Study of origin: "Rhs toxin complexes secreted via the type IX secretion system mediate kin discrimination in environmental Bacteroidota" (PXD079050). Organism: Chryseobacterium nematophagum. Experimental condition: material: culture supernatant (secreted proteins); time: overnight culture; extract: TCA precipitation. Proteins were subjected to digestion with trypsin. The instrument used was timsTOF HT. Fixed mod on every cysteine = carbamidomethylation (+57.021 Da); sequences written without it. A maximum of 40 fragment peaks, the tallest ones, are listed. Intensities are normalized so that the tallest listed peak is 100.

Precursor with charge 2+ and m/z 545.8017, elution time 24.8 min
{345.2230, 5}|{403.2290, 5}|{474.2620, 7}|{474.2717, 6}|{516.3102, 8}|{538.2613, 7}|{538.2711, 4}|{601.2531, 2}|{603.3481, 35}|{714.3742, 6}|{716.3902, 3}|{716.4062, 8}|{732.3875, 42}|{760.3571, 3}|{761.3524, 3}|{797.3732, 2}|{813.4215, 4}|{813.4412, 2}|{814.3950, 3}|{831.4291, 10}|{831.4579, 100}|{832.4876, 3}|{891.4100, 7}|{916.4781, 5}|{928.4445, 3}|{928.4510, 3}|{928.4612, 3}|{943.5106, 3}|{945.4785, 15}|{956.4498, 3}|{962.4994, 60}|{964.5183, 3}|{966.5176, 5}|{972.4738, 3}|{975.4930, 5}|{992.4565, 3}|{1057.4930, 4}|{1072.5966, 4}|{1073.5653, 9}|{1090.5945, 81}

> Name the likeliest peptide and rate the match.
KMVESLVER - very high

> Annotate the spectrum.
mz,ion
403.2290,y3 +VER
516.3102,y4 +L
603.3481,y5 +S
732.3875,y6 +E
831.4579,y7 +V
962.4994,y8 +M
916.4781,b8
714.3742,y6-H2O
813.4412,y7-H2O
945.4785,y8-NH3
1090.5945,precursor

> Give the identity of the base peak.
The peak at m/z 831.4579 is assigned to y7, which represents the last 7 residues (VESLVER), charge 1+.

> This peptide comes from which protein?
Iron-sulfur cluster carrier protein (D1632_06995, A0A3M7LCY6), residues 337 to 345 (other genes whose proteins hold it: 1).

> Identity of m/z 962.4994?
The identity of the m/z 962.4994 peak is y8: the last 8 residues (MVESLVER), charge 1+.

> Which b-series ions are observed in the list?
b8.